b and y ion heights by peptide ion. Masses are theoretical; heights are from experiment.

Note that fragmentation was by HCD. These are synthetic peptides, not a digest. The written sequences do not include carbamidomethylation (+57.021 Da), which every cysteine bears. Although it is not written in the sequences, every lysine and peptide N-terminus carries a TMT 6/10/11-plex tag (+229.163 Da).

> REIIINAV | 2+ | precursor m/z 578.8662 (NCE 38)
[118.086, 0.08] "y1"
[189.123, 0.15] "y2"
[303.166, 0.03] "y3"
[371.245, 0.27] "b4++"
[386.271, 0.03] "b1"
[427.787, 0.25] "b5++"
[484.808, 1.00] "b6++"
[515.314, 0.05] "b2"
[520.327, 0.21] "b7++"
[529.334, 0.27] "y5"
[628.398, 0.09] "b3"
[741.482, 0.22] "b4"
[854.566, 0.11] "b5"
[968.609, 0.17] "b6"
[1039.646, 0.03] "b7"

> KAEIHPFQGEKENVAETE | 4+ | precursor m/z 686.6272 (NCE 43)
[148.060, 0.30] "y1"
[249.108, 0.26] "y2"
[294.218, 0.02] "b1++"
[329.736, 0.04] "b2++"
[346.555, 0.09] "b5+++"
[378.906, 0.03] "b6+++"
[394.258, 0.95] "b3++"
[427.929, 0.03] "b7+++"
[450.800, 0.57] "b4++"
[470.615, 0.04] "b8+++"
[489.622, 0.02] "b9+++"
[519.329, 1.00] "b5++"
[532.636, 0.01] "b10+++"
[567.855, 0.04] "b6++"
[587.428, 0.07] "b1"
[641.390, 0.04] "b7++"
[658.465, 0.04] "b2"
[694.737, 0.02] "b12+++"
[705.419, 0.02] "b8++"
[732.751, 0.06] "b13+++"
[900.592, 0.15] "b4"
[1037.651, 0.07] "b5"

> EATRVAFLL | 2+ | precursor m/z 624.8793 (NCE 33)
[132.102, 0.06] "y1"
[245.186, 0.27] "y2"
[344.203, 0.25] "b4++"
[359.213, 0.22] "b1"
[392.254, 0.03] "y3"
[393.737, 0.08] "b5++"
[429.256, 0.17] "b6++"
[430.250, 0.06] "b2"
[502.790, 0.52] "b7++"
[531.298, 0.03] "b3"
[559.332, 1.00] "b8++"
[687.399, 0.02] "b4"
[718.461, 0.02] "y6"
[819.509, 0.03] "y7"
[890.546, 0.11] "y8"
[1004.573, 0.04] "b7"
[1117.657, 0.02] "b8"

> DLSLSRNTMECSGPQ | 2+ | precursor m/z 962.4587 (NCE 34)
[147.076, 0.29] "y1"
[244.129, 1.00] "y2"
[301.151, 0.27] "y3"
[345.197, 0.96] "b1"
[388.183, 0.07] "y4"
[458.281, 0.20] "b2"
[508.290, 0.03] "b7++"
[545.313, 0.27] "b3"
[548.213, 0.04] "y5"
[558.814, 0.04] "b8++"
[624.334, 0.07] "b9++"
[658.397, 0.16] "b4"
[688.856, 0.29] "b10++"
[745.429, 0.12] "b5"
[768.871, 0.17] "b11++"
[812.387, 0.25] "b12++"
[840.898, 0.35] "b13++"
[889.424, 0.13] "b14++"
[901.530, 0.03] "b6"
[1247.661, 0.04] "b9"
[1266.520, 0.07] "y11"
[1376.704, 0.08] "b10"
[1379.604, 0.05] "y12"
[1466.636, 0.11] "y13"
[1579.720, 0.16] "y14"
[1680.788, 0.07] "b13"

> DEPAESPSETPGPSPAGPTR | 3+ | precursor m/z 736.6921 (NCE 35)
[175.119, 0.27] "y1"
[299.669, 0.15] "y6++"
[345.197, 0.26] "b1"
[391.711, 0.07] "y8++"
[430.241, 0.10] "y4"
[468.749, 0.22] "y10++"
[474.240, 0.34] "b2"
[501.278, 0.05] "y5"
[519.272, 0.04] "y11++"
[571.292, 0.05] "b3"
[598.331, 0.29] "y6"
[642.330, 0.23] "b4"
[685.363, 0.08] "y7"
[719.352, 0.03] "y15++"
[771.372, 0.56] "b5"
[782.416, 0.25] "y8"
[839.437, 0.28] "y9"
[858.404, 0.50] "b6"
[936.490, 1.00] "y10"
[1037.537, 0.08] "y11"
[1171.532, 0.11] "b9"
[1272.579, 0.05] "b10"

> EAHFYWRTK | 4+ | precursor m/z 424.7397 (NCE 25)
[284.158, 0.38] "b3++"
[357.692, 0.08] "b4++"
[359.213, 0.13] "b1"
[376.276, 0.03] "y1"
[377.217, 0.05] "y6+++"
[407.212, 0.03] "b7+++"
[410.256, 0.21] "y4++"
[422.903, 0.08] "y7+++"
[430.250, 0.32] "b2"
[439.224, 0.02] "b5++"
[440.894, 0.01] "b8+++"
[446.582, 0.14] "y8+++"
[477.323, 0.04] "y2"
[491.787, 0.68] "y5++"
[565.321, 1.00] "y6++"
[567.309, 0.22] "b3"
[633.851, 0.02] "y7++"

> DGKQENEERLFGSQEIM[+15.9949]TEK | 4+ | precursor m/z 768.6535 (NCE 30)
[303.687, 0.03] "y3++"
[345.197, 0.24] "b1"
[376.276, 0.42] "y1"
[377.204, 0.06] "y4++"
[444.271, 0.03] "b4++"
[505.318, 0.33] "y2"
[508.792, 0.09] "b5++"
[515.607, 0.03] "b9+++"
[565.814, 0.03] "b6++"
[606.366, 0.52] "y3"
[621.332, 0.03] "b12+++"
[630.335, 0.12] "b7++"
[650.342, 0.06] "b13+++"
[693.029, 0.18] "b14+++"
[694.857, 0.03] "b8++"
[736.043, 1.00] "b15+++"
[753.401, 0.64] "y4"
[773.738, 0.39] "b16+++"
[822.749, 0.12] "b17+++"
[866.485, 0.06] "y5"
[931.494, 0.06] "b12++"
[975.010, 0.03] "b13++"
[1039.039, 0.06] "b14++"
[1103.561, 0.24] "b15++"
[1160.103, 0.06] "b16++"

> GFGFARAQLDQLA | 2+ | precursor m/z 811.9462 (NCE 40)
[203.139, 0.05] "y2"
[287.192, 0.21] "b1"
[433.248, 0.12] "b6++"
[434.260, 0.10] "b2"
[468.766, 0.03] "b7++"
[491.282, 0.16] "b3"
[532.796, 0.08] "b8++"
[589.338, 0.05] "b9++"
[638.350, 0.38] "b4"
[646.851, 1.00] "b10++"
[709.387, 0.18] "b5"
[710.880, 0.17] "b11++"
[767.422, 0.02] "b12++"
[914.505, 0.01] "y8"
[936.525, 0.04] "b7"
[985.543, 0.02] "y9"
[1064.584, 0.08] "b8"
[1189.632, 0.03] "y11"
[1292.695, 0.07] "b10"
[1336.701, 0.02] "y12"

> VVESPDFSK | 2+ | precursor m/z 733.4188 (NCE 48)
[329.239, 1.00] "b1"
[376.276, 0.19] "y1"
[428.307, 0.30] "b2"
[463.308, 0.13] "y2"
[557.350, 0.22] "b3"
[610.376, 0.13] "y3"
[644.382, 0.05] "b4"
[725.403, 0.02] "y4"
[822.456, 0.05] "y5"
[856.461, 0.04] "b6"
[909.488, 0.02] "y6"